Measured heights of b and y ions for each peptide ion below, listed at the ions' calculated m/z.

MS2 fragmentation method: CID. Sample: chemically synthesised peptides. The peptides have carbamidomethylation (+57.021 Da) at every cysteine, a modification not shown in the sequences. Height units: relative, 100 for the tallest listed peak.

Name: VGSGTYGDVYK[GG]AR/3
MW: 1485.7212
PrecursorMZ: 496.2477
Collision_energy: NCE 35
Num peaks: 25
157.097 5 b2
175.119 3 y1
244.129 5 b3
246.156 17 y2
301.151 1 b4
326.182 31 y4++
375.716 42 y5++
402.198 2 b5
433.230 2 y6++
461.741 5 y7++
488.294 27 y3
543.272 12 y8++
565.262 2 b6
593.796 7 y9++
621.293 1 b11++
622.283 14 b7
651.357 40 y4
656.812 15 b12++
665.823 100 y11++
694.334 97 y12++
737.310 19 b8
750.426 2 y5
836.378 6 b9
865.453 1 y6
922.474 2 y7

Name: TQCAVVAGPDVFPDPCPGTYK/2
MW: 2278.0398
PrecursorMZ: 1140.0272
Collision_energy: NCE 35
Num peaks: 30
390.144 1 b3
461.181 2 b4
560.250 11 b5
565.298 17 y5
659.318 12 b6
725.329 2 y6
730.355 18 b7
787.377 13 b8
822.381 67 y7
860.406 3 y16++
937.408 3 y8
999.456 6 b10
1025.474 9 y19++
1034.461 68 y9
1098.525 44 b11
1181.530 59 y10
1245.593 41 b12
1280.598 7 y11
1342.646 1 b13
1395.625 2 y12
1457.673 30 b14
1492.678 51 y13
1549.699 100 y14
1554.726 1 b15
1620.736 63 y15
1714.756 15 b16
1719.805 31 y16
1818.873 4 y17
1889.910 2 y18
1969.878 3 b19

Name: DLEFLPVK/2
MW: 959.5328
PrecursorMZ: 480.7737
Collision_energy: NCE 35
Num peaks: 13
147.113 2 y1
229.118 35 b2
343.234 21 y3
358.161 23 b3
366.718 4 y6++
423.260 18 y7++
456.318 15 y4
505.229 9 b4
603.386 51 y5
618.313 14 b5
715.366 1 b6
732.429 100 y6
814.435 6 b7

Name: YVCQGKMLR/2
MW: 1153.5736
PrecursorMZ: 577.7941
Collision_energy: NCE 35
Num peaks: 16
175.119 4 y1
263.139 9 b2
288.203 4 y2
419.243 17 y3
423.170 10 b3
446.728 100 y7++
496.262 25 y8++
547.338 12 y4
551.228 6 b4
604.360 28 y5
608.250 3 b5
732.419 26 y6
736.345 4 b6
867.385 3 b7
892.449 62 y7
980.469 9 b8

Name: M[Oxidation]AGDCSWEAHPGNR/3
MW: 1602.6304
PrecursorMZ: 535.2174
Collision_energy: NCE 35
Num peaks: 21
175.119 1 y1
219.080 6 b2
276.101 2 b3
290.651 2 y5++
326.170 7 y6++
391.128 13 b4
443.236 21 y4
483.731 5 y8++
527.247 24 y9++
551.159 1 b5
580.295 4 y5
581.208 11 b10++
607.262 12 y10++
651.332 11 y6
658.245 1 b12++
664.775 16 y11++
693.286 100 y12++
715.267 2 b13++
728.805 18 y13++
780.375 1 y7
824.270 1 b7

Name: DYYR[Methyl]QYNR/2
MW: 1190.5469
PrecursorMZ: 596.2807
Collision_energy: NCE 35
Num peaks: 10
279.098 2 b2
442.161 1 b3
452.225 2 y3
457.236 1 y6++
538.767 100 y7++
580.284 8 y4
612.278 1 b4
740.336 1 b5
903.400 3 b6
1017.442 6 b7

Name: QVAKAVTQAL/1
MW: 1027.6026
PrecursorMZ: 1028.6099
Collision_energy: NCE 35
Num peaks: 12
299.171 3 b3
427.266 9 b4
432.245 2 y4
498.303 10 b5
597.372 34 b6
602.351 5 y6
698.420 21 b7
730.446 35 y7
801.483 37 y8
826.478 51 b8
897.515 100 b9
900.551 4 y9

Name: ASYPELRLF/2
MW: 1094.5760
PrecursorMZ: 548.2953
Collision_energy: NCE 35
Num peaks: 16
166.086 8 y1
279.170 21 y2
322.140 4 b3
387.729 55 y6++
409.214 6 b7++
419.193 2 b4
435.271 23 y3
465.756 22 b8++
469.261 80 y7++
512.777 3 y8++
661.319 3 b6
677.398 4 y5
774.451 100 y6
817.420 15 b7
930.504 17 b8
937.514 4 y7

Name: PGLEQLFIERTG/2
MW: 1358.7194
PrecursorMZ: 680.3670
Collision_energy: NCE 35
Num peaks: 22
268.166 11 b3
333.188 18 y3
397.208 31 b4
462.231 40 y4
525.267 18 b5
546.788 3 y9++
575.315 58 y5
592.327 44 b10++
603.330 2 y10++
631.841 1 y11++
638.351 30 b6
642.851 29 b11++
722.383 100 y6
785.419 20 b7
835.467 54 y7
898.503 19 b8
963.526 56 y8
1027.546 15 b9
1092.568 27 y9
1183.647 1 b10
1205.652 8 y10
1262.674 10 y11

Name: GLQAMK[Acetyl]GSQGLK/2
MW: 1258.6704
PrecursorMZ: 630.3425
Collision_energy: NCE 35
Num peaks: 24
260.197 4 y2
299.171 13 b3
317.218 25 y3
370.208 15 b4
408.208 3 b8++
445.277 14 y4
481.260 2 y9++
500.748 2 b10++
501.249 26 b5
532.309 18 y5
545.290 52 y10++
557.290 1 b11++
589.330 100 y6
601.832 6 y11++
671.354 64 b6
728.376 14 b7
759.436 58 y7
815.408 12 b8
890.476 38 y8
943.467 27 b9
961.514 50 y9
1000.488 7 b10
1089.572 3 y10
1113.572 61 b11

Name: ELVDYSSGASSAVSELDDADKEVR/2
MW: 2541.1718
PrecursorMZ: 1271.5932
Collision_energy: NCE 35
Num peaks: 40
403.230 2 y3
531.325 33 y4
620.293 2 b5
646.352 7 y5
717.389 35 y6
767.373 1 y14++
794.357 1 b7
810.889 3 y15++
832.416 42 y7
846.408 2 y16++
851.378 2 b8
874.919 6 y17++
918.435 11 y18++
922.415 4 b9
947.443 18 y8
961.951 11 y19++
1009.447 3 b10
1043.482 100 y20++
1060.527 27 y9
1096.479 2 b11
1100.996 19 y21++
1150.530 14 y22++
1167.516 5 b12
1184.537 2 b23++
1189.570 15 y10
1207.072 6 y23++
1276.602 14 y11
1353.617 1 b14
1375.670 21 y12
1446.707 18 y13
1482.659 2 b15
1533.739 14 y14
1595.744 2 b16
1620.771 22 y15
1691.808 6 y16
1710.771 4 b17
1748.830 11 y17
1825.797 4 b18
1835.862 8 y18
1922.894 7 y19

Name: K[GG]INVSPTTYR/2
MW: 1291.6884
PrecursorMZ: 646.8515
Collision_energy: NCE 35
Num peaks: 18
328.690 15 b5++
338.182 6 y2
356.229 22 b2
439.230 3 y3
469.241 1 y8++
470.272 13 b3
525.783 1 y9++
540.278 2 y4
569.341 40 b4
637.330 65 y5
656.373 10 b5
724.362 84 y6
823.431 25 y7
854.473 2 b7
937.474 100 y8
955.521 2 b8
1050.558 4 y9
1118.584 3 b9

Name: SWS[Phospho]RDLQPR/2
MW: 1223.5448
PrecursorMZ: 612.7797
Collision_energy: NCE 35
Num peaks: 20
175.119 3 y1
272.172 46 y2
274.119 2 b2
356.626 3 b5++
392.725 28 y6++
400.230 23 y3
441.117 2 b3
476.224 23 y7++
477.197 4 b7++
513.314 100 y4
525.724 10 b8++
569.264 8 y8++
597.218 5 b4
628.341 6 y5
712.245 44 b5
784.442 4 y6
825.329 18 b6
951.441 5 y7
953.388 40 b7
1050.440 1 b8

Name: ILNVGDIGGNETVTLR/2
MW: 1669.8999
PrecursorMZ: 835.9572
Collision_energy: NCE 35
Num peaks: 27
288.203 2 y2
341.218 10 b3
389.251 25 y3
440.287 7 b4
488.319 7 y4
497.308 2 b5
589.367 10 y5
612.335 9 b6
665.852 5 y13++
718.409 4 y6
722.873 25 y14++
725.419 21 b7
779.415 4 y15++
782.441 9 b8
889.474 27 y8
946.495 100 y9
953.505 2 b10
1059.579 23 y10
1082.548 4 b11
1174.606 13 y11
1183.595 3 b12
1231.628 50 y12
1282.664 13 b13
1330.696 11 y13
1383.711 2 b14
1444.739 3 y14
1496.796 4 b15